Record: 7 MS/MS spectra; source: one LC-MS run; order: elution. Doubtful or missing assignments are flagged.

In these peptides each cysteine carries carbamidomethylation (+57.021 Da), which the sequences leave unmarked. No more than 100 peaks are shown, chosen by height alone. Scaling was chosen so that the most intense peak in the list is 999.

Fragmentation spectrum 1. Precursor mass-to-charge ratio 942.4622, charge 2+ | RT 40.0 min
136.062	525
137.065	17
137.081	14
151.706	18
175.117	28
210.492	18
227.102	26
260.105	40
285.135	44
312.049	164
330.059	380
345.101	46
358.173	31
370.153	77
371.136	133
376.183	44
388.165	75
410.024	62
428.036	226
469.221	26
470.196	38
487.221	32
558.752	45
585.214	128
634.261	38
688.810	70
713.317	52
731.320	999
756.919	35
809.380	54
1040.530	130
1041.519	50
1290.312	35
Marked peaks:
376.183  y(3) +NDK
634.261  y(5) +EE
731.320  y(6) +P
1040.530  y(9) +PLV
260.105  b(2) +QM
388.165  b(3) +Q
358.173  y(3)-H2O
487.221  y(4)-H2O
713.317  y(6)-H2O
370.153  b(3)-H2O
371.136  b(3)-NH3
469.221  b(4)-H2O
227.102  PE internal
585.214  PEEND internal
Assignment: QMQVGGKDPLVPEENDK (confidence 90%)
Calculated mass: 1882.9095 Da; Precursor mass error: +0.2 ppm; Bond coverage: 6 of 16; Residues the ladder does not order: Q1-M2, V4-D8, P9-V11, N15-K17

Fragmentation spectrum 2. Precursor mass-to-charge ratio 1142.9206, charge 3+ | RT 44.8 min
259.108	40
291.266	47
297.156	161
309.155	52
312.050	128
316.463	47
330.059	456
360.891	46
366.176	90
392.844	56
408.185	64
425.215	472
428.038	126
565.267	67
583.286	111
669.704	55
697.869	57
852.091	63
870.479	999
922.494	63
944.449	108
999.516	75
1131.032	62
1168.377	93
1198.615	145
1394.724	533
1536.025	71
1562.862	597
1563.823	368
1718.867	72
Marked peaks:
870.479  y(8)
999.516  y(9) +E
1198.615  y(11) +AQ
1394.724  y(13) +PV
697.869  y(13)(2+)
583.286  b(6)
366.176  b(4)-H2O
565.267  b(6)-H2O
1718.867  b(16)-H2O
297.156  APQ internal
425.215  PQAQ internal
Assignment: SAPQAQPIQPM[+15.9949]QTQTIQPAPVAQEPVQTVNGR (confidence 60%)

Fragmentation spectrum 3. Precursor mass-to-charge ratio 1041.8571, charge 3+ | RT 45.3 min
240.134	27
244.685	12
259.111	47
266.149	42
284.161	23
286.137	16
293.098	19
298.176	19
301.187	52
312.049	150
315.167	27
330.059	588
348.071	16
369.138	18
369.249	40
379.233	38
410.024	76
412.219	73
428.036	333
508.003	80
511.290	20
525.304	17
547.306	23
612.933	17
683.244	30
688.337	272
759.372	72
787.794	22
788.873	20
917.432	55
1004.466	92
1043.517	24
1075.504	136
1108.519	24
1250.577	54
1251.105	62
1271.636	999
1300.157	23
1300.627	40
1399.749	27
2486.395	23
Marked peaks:
688.337  y(7)
759.372  y(8) +A
917.432  y(10) +SA
1004.466  y(11) +S
1075.504  y(12) +A
1271.636  y(14) +PV
1399.749  y(15) +K
1043.517  y(21)(2+)
1250.577  y(25)(2+)
1300.157  y(26)(2+) +V
298.176  b(3) +LPS
525.304  b(5) +VQ
379.233  b(4)-H2O
240.134  AAP internal
266.149  PSV-H2O internal
284.161  PSV internal
286.137  VAD internal
315.167  SVQ internal
412.219  PSVQ internal
511.290  PSVQV internal
Assignment: LPSVQVADVEATQQEEKPVASSAAPASSGNR (confidence 85%) or LPSVQVADVEATQQEEKPVAGSTAPASSGNR (confidence 5%)
Different peptides fit this precursor.
Calculated mass: 3122.5480 Da; Precursor mass error: +0.5 ppm; Bond coverage: 11 of 30; Residues the ladder does not order: L1-S3, V4-Q5, A7-E10, A11-E16, P18-V19, S22-A23, P25-R31

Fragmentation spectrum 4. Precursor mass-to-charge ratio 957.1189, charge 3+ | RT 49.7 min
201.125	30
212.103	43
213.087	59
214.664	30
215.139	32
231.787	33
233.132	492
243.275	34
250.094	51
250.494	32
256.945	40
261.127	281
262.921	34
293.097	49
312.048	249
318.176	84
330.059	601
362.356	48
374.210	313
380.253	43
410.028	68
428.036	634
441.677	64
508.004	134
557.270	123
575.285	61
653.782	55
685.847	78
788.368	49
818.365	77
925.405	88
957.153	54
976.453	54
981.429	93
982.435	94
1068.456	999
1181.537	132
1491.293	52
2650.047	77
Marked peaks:
318.176  y(3) +GNK
818.365  y(7)
981.429  y(8) +Y
1068.456  y(9) +S
1181.537  y(10) +I
261.127  b(2) +M[+15.9949]I
374.210  b(3) +L
788.368  b(15)(2+)
557.270  y(5)-NH3
233.132  a(2)
201.125  TV internal
215.139  LT internal
982.435  y(8) M+1
Assignment: M[+15.9949]ILTDGKPTVDDDTGLISYEDQQGNK (confidence 90%)
Calculated mass: 2868.3335 Da; Precursor mass error: +0.5 ppm; Bond coverage: 8 of 25; Residues the ladder does not order: M1-I2, T4-G15, E20-Q23, G24-K26

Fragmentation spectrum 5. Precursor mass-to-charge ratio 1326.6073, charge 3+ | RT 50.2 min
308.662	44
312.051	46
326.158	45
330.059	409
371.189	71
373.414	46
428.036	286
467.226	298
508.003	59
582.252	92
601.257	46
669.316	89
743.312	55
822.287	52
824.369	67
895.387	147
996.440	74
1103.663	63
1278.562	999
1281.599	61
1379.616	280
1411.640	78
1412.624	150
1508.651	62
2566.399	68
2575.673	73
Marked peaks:
467.226  y(3) +YER
582.252  y(4) +D
895.387  y(7) +ANQ
996.440  y(8) +T
1278.562  y(11) +PNA
1379.616  y(12) +T
1508.651  y(13) +E
371.189  b(4)-H2O
Assignment: TVSTPQPAVCNGPTVEISGADPQYETPNATANQDYER (confidence 60%)

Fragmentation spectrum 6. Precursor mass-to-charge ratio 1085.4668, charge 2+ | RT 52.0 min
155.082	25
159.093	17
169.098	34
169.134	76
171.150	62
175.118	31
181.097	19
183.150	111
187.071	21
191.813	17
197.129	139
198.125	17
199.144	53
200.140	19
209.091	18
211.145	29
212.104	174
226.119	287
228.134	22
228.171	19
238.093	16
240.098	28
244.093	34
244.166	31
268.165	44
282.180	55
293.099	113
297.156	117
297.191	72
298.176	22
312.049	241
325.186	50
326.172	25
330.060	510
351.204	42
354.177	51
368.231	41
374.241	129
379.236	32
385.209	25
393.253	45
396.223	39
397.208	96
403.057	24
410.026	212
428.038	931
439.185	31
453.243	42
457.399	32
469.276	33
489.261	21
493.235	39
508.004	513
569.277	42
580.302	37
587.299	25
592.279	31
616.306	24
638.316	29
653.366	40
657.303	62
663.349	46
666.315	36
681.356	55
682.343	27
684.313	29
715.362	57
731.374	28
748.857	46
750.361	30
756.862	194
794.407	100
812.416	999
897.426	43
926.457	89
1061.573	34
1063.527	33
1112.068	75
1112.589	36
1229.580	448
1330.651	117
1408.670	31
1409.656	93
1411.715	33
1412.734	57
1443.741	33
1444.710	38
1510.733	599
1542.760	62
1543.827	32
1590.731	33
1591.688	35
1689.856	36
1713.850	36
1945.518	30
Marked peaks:
175.118  y(1) +R
794.407  y(6)
187.071  b(2) +AD
244.093  b(3) +G
Assignment: ADGESCSVLM[+15.9949]M[+15.9949]YQESKFR (confidence 60%)

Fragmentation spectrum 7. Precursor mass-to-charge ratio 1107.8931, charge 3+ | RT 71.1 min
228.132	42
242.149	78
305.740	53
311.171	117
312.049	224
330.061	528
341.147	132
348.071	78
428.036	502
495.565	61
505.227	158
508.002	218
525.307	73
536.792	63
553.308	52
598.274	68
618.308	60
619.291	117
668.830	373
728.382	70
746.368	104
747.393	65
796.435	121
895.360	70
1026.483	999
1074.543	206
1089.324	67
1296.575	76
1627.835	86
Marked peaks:
505.227  y(4)
618.308  y(5) +I
746.368  y(7) +GA
1074.543  y(10) +SQL
1026.483  b(9)
619.291  b(11)(2+) +PN
668.830  b(12)(2+) +V
242.149  QL internal
311.171  PNV internal
341.147  PADG internal
Assignment: DDVRPLNTDPNVLVM[+15.9949]PADGVISQLGAIENDK (confidence 60%)

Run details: The protease here was trypsin.